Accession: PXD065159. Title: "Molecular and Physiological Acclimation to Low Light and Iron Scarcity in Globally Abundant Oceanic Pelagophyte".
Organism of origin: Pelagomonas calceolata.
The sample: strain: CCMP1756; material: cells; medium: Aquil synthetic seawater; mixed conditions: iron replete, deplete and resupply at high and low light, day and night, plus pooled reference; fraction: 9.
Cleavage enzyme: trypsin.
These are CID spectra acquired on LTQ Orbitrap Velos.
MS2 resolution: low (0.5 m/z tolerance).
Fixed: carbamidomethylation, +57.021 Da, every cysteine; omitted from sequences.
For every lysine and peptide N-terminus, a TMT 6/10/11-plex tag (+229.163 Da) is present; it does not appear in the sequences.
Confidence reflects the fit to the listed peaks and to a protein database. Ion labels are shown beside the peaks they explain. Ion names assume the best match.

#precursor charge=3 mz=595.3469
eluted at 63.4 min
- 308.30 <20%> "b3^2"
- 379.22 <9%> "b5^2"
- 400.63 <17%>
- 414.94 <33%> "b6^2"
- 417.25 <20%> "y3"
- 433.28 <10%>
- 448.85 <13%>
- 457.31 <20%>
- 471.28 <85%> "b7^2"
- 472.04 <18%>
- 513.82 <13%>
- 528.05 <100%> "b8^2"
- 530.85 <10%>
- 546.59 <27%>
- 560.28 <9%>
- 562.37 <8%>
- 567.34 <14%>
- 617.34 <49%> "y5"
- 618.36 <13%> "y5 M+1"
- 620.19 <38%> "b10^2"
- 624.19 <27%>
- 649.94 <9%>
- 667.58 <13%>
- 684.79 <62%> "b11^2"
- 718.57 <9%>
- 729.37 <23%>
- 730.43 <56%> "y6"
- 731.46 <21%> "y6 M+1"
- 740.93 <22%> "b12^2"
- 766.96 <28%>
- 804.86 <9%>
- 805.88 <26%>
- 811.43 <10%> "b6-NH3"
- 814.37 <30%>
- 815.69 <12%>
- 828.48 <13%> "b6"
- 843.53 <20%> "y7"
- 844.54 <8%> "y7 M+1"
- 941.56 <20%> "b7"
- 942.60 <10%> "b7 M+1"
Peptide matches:
#1 NRDAAALILAELER - 0.99
Theoretical neutral mass: 1783.0155 Da
Error: +1.9 ppm
Backbone bonds with an ion: 9 of 13
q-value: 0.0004
Observed mass: 1783.019 Da
Order not fixed by the main ion series: N1-D3, E13-R14